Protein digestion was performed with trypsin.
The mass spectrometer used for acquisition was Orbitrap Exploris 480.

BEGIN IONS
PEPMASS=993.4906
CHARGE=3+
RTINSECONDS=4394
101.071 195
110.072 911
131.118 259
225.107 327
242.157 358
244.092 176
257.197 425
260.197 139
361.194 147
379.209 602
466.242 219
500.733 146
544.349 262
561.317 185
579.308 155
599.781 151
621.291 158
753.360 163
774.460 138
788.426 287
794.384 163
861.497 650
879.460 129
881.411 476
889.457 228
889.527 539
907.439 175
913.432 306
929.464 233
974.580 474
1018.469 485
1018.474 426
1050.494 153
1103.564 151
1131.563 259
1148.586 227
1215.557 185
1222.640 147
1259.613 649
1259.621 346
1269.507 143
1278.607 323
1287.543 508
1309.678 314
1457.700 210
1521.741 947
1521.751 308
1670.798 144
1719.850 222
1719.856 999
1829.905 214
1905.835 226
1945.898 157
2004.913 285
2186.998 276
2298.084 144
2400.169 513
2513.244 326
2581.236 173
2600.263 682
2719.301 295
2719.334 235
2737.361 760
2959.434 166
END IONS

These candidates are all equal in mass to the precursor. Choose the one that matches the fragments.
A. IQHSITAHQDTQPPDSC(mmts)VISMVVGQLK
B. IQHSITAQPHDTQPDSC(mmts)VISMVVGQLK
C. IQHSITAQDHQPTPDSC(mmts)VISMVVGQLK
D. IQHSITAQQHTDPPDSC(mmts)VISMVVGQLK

C fits best.

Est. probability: 99%
Assigned peaks: {"101.071": "immonium Q", "110.072": "immonium H", "225.107": "b4-17(2+)", "244.092": "internal-QD", "260.197": "y2", "361.194": "b3-18", "379.209": "b3", "466.242": "b4", "544.349": "y5", "561.317": "b5-18", "774.460": "y7", "861.497": "y8", "879.460": "b8", "974.580": "y9", "1050.494": "y19(2+)", "1103.564": "a10", "1131.563": "b10", "1222.640": "y11", "1259.613": "b11", "1309.678": "y12", "1457.700": "b13", "1521.751": "y14", "1719.850": "y16", "1829.905": "y17-18", "1905.835": "b17", "2004.913": "b18", "2186.998": "b20-18", "2400.169": "y22", "2513.244": "y23", "2600.263": "y24", "2719.301": "b25", "2719.334": "y25-18", "2737.361": "y25"}